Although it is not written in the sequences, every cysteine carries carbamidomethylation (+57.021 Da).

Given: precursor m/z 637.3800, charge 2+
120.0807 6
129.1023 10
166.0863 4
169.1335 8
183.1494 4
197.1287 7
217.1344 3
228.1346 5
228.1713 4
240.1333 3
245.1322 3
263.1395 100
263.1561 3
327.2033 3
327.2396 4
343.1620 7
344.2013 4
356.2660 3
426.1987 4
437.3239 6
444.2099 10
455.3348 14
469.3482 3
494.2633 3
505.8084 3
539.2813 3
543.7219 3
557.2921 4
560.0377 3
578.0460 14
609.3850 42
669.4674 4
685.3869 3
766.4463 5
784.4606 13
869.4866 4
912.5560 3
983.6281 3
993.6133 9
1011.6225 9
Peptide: GGLDTIKVKVPF - 99%
Modified residues: none | Elemental formula: C60H100N14O16 | Error: +1.0 ppm | Explained intensity: 66% | Cleavages seen: 9 of 11 | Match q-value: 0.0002 | Species: Caenorhabditis elegans | Precursor neutral mass: 1272.745 Da
Labelled peaks: 166.0863: y1, 263.1395: y2, 228.1346: b3, 343.1620: b4, 444.2099: b5, 557.2921: b6, 685.3869: b7, 784.4606: b8, 912.5560: b9, 1011.6225: b10, 426.1987: b5-H2O, 539.2813: b6-H2O, 766.4463: b8-H2O, 993.6133: b10-H2O, 983.6281: a10, 169.1335: internal VP-CO, 197.1287: internal VP, 228.1713: internal KV, 327.2396: internal VKV, 356.2660: internal KVK, 455.3348: internal KVKV, 469.3482: internal IKVK, 120.0807: immonium F

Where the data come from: The sample was obtained from Caenorhabditis elegans. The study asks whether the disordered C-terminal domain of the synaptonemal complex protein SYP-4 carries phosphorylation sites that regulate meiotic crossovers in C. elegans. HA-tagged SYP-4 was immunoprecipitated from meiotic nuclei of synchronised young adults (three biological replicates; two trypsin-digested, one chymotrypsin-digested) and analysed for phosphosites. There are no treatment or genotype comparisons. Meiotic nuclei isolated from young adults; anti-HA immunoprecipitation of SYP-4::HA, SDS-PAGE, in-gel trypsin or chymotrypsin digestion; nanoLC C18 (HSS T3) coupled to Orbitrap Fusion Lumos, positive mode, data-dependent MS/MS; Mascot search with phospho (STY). The sample: strain: syp-4::ha(ie29); gfp::cosa-1(meIs8); genotype: HA-tagged SYP-4, GFP-tagged COSA-1; material: meiotic nuclei from germline; time: young adult (48 hours after L1); medium: peptone-enriched nematode growth medium with E. coli OP50; treatment: bait: anti-HA antibody (SYP-4::HA); extract: anti-HA immunoprecipitation, in-gel digestion. enzyme=chymotrypsin.